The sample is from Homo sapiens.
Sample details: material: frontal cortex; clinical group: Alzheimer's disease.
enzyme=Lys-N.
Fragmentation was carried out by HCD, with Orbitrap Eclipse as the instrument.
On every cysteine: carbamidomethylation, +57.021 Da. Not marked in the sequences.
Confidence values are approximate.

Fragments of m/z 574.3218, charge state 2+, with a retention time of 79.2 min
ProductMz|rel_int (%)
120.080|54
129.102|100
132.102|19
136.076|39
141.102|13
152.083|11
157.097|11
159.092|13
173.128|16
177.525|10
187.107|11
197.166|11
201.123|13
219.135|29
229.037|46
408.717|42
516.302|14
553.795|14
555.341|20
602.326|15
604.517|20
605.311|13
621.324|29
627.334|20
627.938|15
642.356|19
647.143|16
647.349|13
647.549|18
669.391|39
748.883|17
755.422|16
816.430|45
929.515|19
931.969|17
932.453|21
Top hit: KALELNM(+15.99)LSL
Certainty: very high, 99%
Other candidates: none found
Modified residues: oxidation on M7
Calculated monoisotopic mass: 1146.6318 Da
Mass error: -2.4 ppm
Bond coverage: 5 of 9
Interpreted peaks: 132.102: y1, 219.135: y2, 555.341: b5, 669.391: b6, 816.430: b7, 408.717: b7 2+, 929.515: b8, 201.123: y2-H2O